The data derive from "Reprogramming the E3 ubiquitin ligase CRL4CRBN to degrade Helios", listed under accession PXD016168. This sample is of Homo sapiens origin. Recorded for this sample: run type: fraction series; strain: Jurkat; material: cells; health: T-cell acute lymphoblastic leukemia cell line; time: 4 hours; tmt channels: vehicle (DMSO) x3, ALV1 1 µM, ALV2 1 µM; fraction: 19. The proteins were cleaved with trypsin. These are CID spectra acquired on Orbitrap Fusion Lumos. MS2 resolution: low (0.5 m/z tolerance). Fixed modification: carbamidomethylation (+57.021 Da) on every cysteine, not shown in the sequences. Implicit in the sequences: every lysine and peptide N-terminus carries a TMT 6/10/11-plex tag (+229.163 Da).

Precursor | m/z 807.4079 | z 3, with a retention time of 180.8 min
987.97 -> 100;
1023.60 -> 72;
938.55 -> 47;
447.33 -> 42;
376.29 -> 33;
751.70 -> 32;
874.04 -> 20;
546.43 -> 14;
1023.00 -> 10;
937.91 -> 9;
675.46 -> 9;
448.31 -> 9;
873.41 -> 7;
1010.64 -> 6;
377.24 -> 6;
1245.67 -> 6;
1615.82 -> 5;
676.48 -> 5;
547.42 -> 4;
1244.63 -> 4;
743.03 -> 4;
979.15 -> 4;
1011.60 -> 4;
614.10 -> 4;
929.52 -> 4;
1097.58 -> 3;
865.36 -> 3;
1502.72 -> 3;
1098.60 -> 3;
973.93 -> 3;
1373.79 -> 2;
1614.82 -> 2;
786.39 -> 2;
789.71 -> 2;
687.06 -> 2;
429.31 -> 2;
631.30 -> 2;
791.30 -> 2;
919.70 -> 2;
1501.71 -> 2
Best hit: YTSEDNASFQEIMEVAK, 99%
PTMs: only the fixed ones; Molecular formula: C100[13C]8H168N22[15N]2O36S; Theoretical neutral mass: 2419.1983 Da; Precursor mass error: +1.5 ppm; Bonds covered: 9 of 16; Source protein: Splicing factor ESS-2 homolog (ESS2, Q96DF8); Protein positions: 155-171; Species: Homo sapiens; Residues the ladder does not order: Y1-A7, Q10-E11
Fragment matches: 447.33 is y2, 376.29 is y1, 751.70 is b11^2, 546.43 is y3, 1023.00 is b16^2, 937.91 is b14^2, 675.46 is y4, 448.31 is y2 isotope, 873.41 is b13^2, 1010.64 is b7, 377.24 is y1 isotope, 676.48 is y4 isotope, 547.42 is y3 isotope, 1244.63 is b9, 1011.60 is b7 isotope, 1097.58 is b8, 1614.82 is b12, 429.31 is y2-18, 1501.71 is b11